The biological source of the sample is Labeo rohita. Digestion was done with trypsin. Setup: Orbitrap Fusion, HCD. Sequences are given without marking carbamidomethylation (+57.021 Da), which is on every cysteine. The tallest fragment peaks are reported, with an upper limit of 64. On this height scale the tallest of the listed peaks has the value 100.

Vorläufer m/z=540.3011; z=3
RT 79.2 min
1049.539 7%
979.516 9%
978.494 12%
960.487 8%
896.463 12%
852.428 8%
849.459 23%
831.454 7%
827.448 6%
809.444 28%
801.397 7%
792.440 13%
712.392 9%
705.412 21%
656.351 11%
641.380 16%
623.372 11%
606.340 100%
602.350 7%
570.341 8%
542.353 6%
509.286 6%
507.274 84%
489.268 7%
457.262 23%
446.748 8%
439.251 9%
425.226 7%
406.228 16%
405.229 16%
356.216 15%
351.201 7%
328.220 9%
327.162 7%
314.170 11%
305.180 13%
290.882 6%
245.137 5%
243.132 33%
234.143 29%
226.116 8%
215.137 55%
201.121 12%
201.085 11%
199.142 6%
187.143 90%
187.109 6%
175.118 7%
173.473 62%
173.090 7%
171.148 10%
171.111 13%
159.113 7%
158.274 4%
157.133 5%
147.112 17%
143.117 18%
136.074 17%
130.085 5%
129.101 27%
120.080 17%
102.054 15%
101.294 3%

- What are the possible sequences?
  TLLELAEGSVVTTASK
Estimated confidence: 99%
Next best: none in contention

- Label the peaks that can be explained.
  - immonium E, 102.054
- y1-H2O, 129.101
- y1-NH3, 130.085
- y1, 147.112
- VV-CO internal, 171.148
- TA internal, 173.090
- a2, 187.143
- VV internal, 199.142
- AE internal, 201.085
- VT internal, 201.121
- b2, 215.137
- y2, 234.143
- LE internal, 243.132
- y5-H2O^2, 245.137
- y3, 305.180
- ELA internal, 314.170
- b3, 328.220
- LLE internal, 356.216
- y4, 406.228
- b4-H2O, 439.251
- b4, 457.262
- y5-H2O, 489.268
- y5, 507.274
- a5, 542.353
- b5, 570.341
- y6, 606.340
- b6-H2O, 623.372
- b6, 641.380
- y7, 705.412
- y8, 792.440
- b8-H2O, 809.444
- b8, 827.448
- y9-H2O, 831.454
- y9, 849.459
- b9-H2O, 896.463
- y10-H2O, 960.487
- y10, 978.494
- y11, 1049.539

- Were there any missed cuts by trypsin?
  None were missed.

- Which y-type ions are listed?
  y1, y2, y3, y4, y5, y6, y7, y8, y9, y10 and y11.